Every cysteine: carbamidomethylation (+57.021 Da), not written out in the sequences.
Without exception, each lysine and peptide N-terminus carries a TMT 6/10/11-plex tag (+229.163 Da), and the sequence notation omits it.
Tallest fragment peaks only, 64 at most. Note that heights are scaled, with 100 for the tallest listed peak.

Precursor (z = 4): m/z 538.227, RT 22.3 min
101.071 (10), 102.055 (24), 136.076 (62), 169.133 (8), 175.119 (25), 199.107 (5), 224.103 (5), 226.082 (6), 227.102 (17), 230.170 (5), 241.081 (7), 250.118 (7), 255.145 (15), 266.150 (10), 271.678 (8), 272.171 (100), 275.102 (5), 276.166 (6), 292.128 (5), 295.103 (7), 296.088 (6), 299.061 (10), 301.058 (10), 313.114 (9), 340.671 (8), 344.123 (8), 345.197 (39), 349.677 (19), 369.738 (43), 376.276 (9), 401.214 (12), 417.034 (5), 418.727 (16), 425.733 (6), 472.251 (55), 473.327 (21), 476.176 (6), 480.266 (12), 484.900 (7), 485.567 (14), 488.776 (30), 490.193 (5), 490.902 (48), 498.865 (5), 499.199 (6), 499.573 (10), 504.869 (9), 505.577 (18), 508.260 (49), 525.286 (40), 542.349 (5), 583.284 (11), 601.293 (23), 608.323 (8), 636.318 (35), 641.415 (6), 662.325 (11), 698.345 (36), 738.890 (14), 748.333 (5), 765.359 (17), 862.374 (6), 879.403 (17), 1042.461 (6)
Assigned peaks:
mz,ion
272.171,y2
136.076,immonium Y
472.251,y4
508.260,b2
345.197,b1
698.345,y6
636.318,b3
175.119,y1
102.055,immonium E
601.293,y5
349.677,y6++
765.359,b4
227.102,PE internal
879.403,b5
255.145,y2-NH3
401.214,y3
480.266,a2
583.284,y5-H2O
101.071,immonium Q
340.671,y6-H2O++
608.323,a3
862.374,b5-NH3
1042.461,b6
292.128,YQ internal
230.170,tag ion
199.107,PE-CO internal
748.333,b4-NH3
Rank 1: DYQENYQS(+79.97)DPEAEPR
Posterior probability: 0.95
Monoisotopic mass: 2148.8840 Da | Source protein: Y-box-binding protein 1 (ybx1, B5DE31) | Protein positions: 137-151 | Species: Danio rerio | Neutral mass: 2148.879 Da

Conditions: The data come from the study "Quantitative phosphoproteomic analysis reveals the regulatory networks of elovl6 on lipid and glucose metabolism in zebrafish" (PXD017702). Taxonomy: Danio rerio. Conditions of this sample: material: liver; extract: IMAC phosphopeptide enrichment; tmt mix: wild type and elovl6 knockout livers. Digestion protease: trypsin. Acquired on Q Exactive Plus with HCD.